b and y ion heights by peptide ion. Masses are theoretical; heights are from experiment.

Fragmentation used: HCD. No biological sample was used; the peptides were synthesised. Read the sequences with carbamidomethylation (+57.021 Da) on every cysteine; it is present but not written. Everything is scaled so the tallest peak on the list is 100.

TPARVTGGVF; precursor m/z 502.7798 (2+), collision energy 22
166.086 | 73 <y1>,
199.108 | 3 <b2>,
265.155 | 7 <y2>,
270.145 | 1 <b3>,
322.176 | 1 <y3>,
370.706 | 11 <b8++>,
379.198 | 4 <y4>,
420.240 | 55 <b9++>,
426.246 | 2 <b4>,
452.256 | 17 <y9++>,
480.245 | 2 <y5>,
525.314 | 5 <b5>,
579.314 | 1 <y6>,
626.362 | 10 <b6>,
683.383 | 5 <b7>,
735.415 | 2 <y7>,
740.405 | 39 <b8>,
806.452 | 8 <y8>,
839.473 | 100 <b9>,
903.505 | 2 <y9>

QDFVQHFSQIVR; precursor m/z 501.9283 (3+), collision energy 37
175.119 | 67 <y1>,
244.093 | 8 <b2>,
274.187 | 19 <y2>,
387.271 | 22 <y3>,
391.161 | 4 <b3>,
443.748 | 29 <y7++>,
515.330 | 21 <y4>,
557.312 | 8 <y9++>,
602.362 | 90 <y5>,
630.846 | 8 <y10++>,
749.430 | 100 <y6>,
886.489 | 40 <y7>,
1014.548 | 13 <y8>

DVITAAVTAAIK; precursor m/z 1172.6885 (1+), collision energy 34
147.113 | 7 <y1>,
215.103 | 12 <b2>,
260.197 | 8 <y2>,
328.187 | 15 <b3>,
331.234 | 12 <y3>,
402.271 | 23 <y4>,
429.234 | 19 <b4>,
500.271 | 31 <b5>,
503.319 | 43 <y5>,
571.309 | 100 <b6>,
602.387 | 21 <y6>,
670.377 | 40 <b7>,
673.424 | 12 <y7>,
744.461 | 8 <y8>,
771.425 | 18 <b8>,
842.462 | 7 <b9>,
845.509 | 8 <y9>,
913.499 | 16 <b10>,
958.593 | 4 <y10>,
1026.583 | 2 <b11>

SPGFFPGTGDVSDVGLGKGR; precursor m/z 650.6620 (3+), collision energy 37
175.119 | 51 <y1>,
185.092 | 20 <b2>,
232.140 | 18 <y2>,
242.114 | 13 <b3>,
265.674 | 8 <y5++>,
294.185 | 18 <y6++>,
343.719 | 19 <y7++>,
360.235 | 10 <y3>,
389.182 | 11 <b4>,
401.233 | 5 <y8++>,
417.257 | 65 <y4>,
494.283 | 15 <y10++>,
530.341 | 23 <y5>,
580.307 | 6 <y12++>,
587.362 | 100 <y6>,
630.831 | 7 <y13++>,
659.341 | 18 <y14++>,
686.431 | 57 <y7>,
707.868 | 93 <y15++>,
781.402 | 7 <y16++>,
801.458 | 27 <y8>,
888.490 | 76 <y9>,
987.558 | 23 <y10>,
1102.585 | 12 <y11>,
1159.607 | 11 <y12>,
1260.654 | 7 <y13>,
1317.676 | 11 <y14>,
1414.729 | 7 <y15>

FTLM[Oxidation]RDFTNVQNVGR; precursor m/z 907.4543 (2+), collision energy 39
175.119 | 100 <y1>,
232.140 | 8 <y2>,
249.123 | 16 <b2>,
331.209 | 5 <y3>,
445.252 | 7 <y4>,
573.310 | 6 <y5>,
653.337 | 5 <y11++>,
672.379 | 8 <y6>,
786.422 | 10 <y7>,
887.469 | 20 <y8>,
1034.538 | 18 <y9>,
1149.565 | 19 <y10>

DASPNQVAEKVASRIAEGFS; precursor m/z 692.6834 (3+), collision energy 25
106.050 | 17 <y1>,
187.071 | 30 <b2>,
253.118 | 6 <y2>,
274.103 | 24 <b3>,
310.140 | 3 <y3>,
439.182 | 4 <y4>,
510.219 | 1 <y5>,
520.754 | 1 <b10++>,
570.288 | 1 <b11++>,
582.822 | 2 <y11++>,
605.807 | 1 <b12++>,
613.258 | 1 <b6>,
623.304 | 1 <y6>,
647.344 | 2 <y12++>,
682.862 | 7 <y13++>,
712.326 | 2 <b7>,
727.373 | 3 <b14++>,
732.396 | 3 <y14++>,
779.405 | 1 <y7>,
783.363 | 1 <b8>,
783.915 | 3 <b15++>,
796.426 | 3 <y15++>,
819.434 | 18 <b16++>,
853.447 | 5 <y16++>,
866.437 | 6 <y8>,
883.955 | 13 <b17++>,
901.973 | 100 <y17++>,
912.466 | 28 <b18++>,
937.474 | 8 <y9>,
945.489 | 44 <y18++>,
986.000 | 18 <b19++>,
1036.542 | 1 <y10>,
1040.501 | 1 <b10>

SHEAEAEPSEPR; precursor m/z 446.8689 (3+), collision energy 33
175.119 | 7 <y1>,
225.098 | 28 <b2>,
272.172 | 60 <y2>,
277.614 | 2 <b5++>,
293.153 | 55 <y5++>,
313.132 | 1 <b6++>,
354.141 | 25 <b3>,
401.214 | 7 <y3>,
425.178 | 18 <b4>,
426.180 | 3 <b8++>,
488.246 | 46 <y4>,
554.221 | 35 <b5>,
585.299 | 100 <y5>,
625.258 | 41 <b6>,
714.342 | 1 <y6>,
754.300 | 10 <b7>,
785.379 | 1 <y7>

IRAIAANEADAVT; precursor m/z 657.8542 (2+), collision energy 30
120.066 | 7 <y1>,
219.134 | 19 <y2>,
270.192 | 3 <b2>,
290.171 | 1 <y3>,
298.698 | 1 <b6++>,
341.230 | 3 <b3>,
355.719 | 5 <b7++>,
405.198 | 1 <y4>,
420.240 | 42 <b8++>,
454.314 | 17 <b4>,
455.759 | 18 <b9++>,
476.235 | 1 <y5>,
513.272 | 100 <b10++>,
525.351 | 15 <b5>,
548.791 | 18 <b11++>,
596.388 | 21 <b6>,
598.325 | 2 <b12++>,
710.431 | 19 <b7>,
839.473 | 17 <b8>,
910.510 | 10 <b9>,
1025.537 | 40 <b10>,
1096.575 | 83 <b11>,
1195.643 | 4 <b12>

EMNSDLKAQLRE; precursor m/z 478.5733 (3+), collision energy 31
148.060 | 29 <y1>,
261.090 | 4 <b2>,
304.162 | 9 <y2>,
372.722 | 28 <y6++>,
417.246 | 20 <y3>,
429.264 | 51 <y7++>,
486.777 | 23 <y8++>,
530.293 | 65 <y9++>,
545.304 | 23 <y4>,
587.315 | 100 <y10++>,
616.341 | 76 <y5>,
652.835 | 13 <y11++>,
744.436 | 26 <y6>,
857.520 | 7 <y7>,
972.547 | 4 <y8>

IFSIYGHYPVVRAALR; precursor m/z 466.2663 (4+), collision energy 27
175.119 | 2 <y1>,
261.160 | 12 <b2>,
288.203 | 1 <y2>,
348.192 | 2 <b3>,
359.240 | 1 <y3>,
392.761 | 1 <y7++>,
394.568 | 6 <y10+++>,
413.575 | 7 <y11+++>,
430.277 | 1 <y4>,
441.288 | 15 <y8++>,
461.276 | 1 <b4>,
467.930 | 35 <y12+++>,
505.625 | 13 <y13+++>,
522.819 | 16 <y9++>,
534.635 | 100 <y14+++>,
583.658 | 70 <y15+++>,
591.349 | 11 <y10++>,
619.859 | 37 <y11++>,
701.391 | 53 <y12++>,
757.933 | 5 <y13++>,
787.928 | 1 <b14++>,
801.449 | 3 <y14++>,
818.420 | 1 <b7>,
881.568 | 1 <y8>

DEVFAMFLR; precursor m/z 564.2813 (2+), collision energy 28
175.119 | 6 <y1>,
245.077 | 94 <b2>,
288.203 | 4 <y2>,
344.145 | 29 <b3>,
392.712 | 4 <y6++>,
435.271 | 9 <y3>,
442.247 | 5 <y7++>,
491.214 | 3 <b4>,
562.251 | 2 <b5>,
566.312 | 26 <y4>,
637.349 | 50 <y5>,
784.417 | 100 <y6>,
883.486 | 32 <y7>

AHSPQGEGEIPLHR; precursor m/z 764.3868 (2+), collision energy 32
175.119 | 40 <y1>,
209.103 | 92 <b2>,
296.135 | 72 <b3>,
312.178 | 7 <y2>,
522.315 | 32 <y4>,
616.823 | 28 <y11++>,
635.399 | 16 <y5>,
660.339 | 28 <y12++>,
707.311 | 5 <b7>,
728.868 | 4 <y13++>,
821.463 | 21 <y7>,
950.505 | 5 <y8>,
1006.459 | 6 <b10>,
1007.527 | 25 <y9>,
1232.638 | 100 <y11>,
1319.670 | 43 <y12>